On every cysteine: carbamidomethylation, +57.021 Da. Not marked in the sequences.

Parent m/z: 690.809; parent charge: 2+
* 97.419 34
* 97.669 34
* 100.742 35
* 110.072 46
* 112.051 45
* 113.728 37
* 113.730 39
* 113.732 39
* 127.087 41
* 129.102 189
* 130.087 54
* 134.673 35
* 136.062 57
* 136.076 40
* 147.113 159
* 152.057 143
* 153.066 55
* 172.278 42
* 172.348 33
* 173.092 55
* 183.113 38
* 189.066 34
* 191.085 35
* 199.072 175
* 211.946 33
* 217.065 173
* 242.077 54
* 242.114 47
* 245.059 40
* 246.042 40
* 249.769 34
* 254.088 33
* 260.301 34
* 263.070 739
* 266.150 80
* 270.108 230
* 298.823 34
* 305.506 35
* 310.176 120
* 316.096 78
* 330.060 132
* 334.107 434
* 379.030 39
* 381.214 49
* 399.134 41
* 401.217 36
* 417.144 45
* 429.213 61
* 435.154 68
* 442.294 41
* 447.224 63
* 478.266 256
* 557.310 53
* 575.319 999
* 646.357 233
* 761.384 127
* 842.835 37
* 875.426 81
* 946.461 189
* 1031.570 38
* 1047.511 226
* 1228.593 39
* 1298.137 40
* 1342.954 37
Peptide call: M(ox)DATANDAPPAYK 0.99
Molecular formula: C58H89N15O22S
Cleavages seen: 11 of 12
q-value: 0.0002
Residues the ladder does not order: M1-D2
Peaks accounted for: 129.102 y1-H2O, 130.087 y1-NH3, 136.076 imm Y, 147.113 y1, 173.092 int(AT), 199.072 b2-CH4SO, 245.059 b2-H2O, 263.070 b2, 266.150 int(APP), 270.108 b3-CH4SO, 310.176 y2, 316.096 b3-H2O, 334.107 b3, 381.214 y3, 417.144 b4-H2O, 429.213 y8-H2O++, 435.154 b4, 478.266 y4, 575.319 y5, 646.357 y6, 761.384 y7, 875.426 y8, 946.461 y9, 1047.511 y10

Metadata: enzyme=trypsin. The data come from Q Exactive.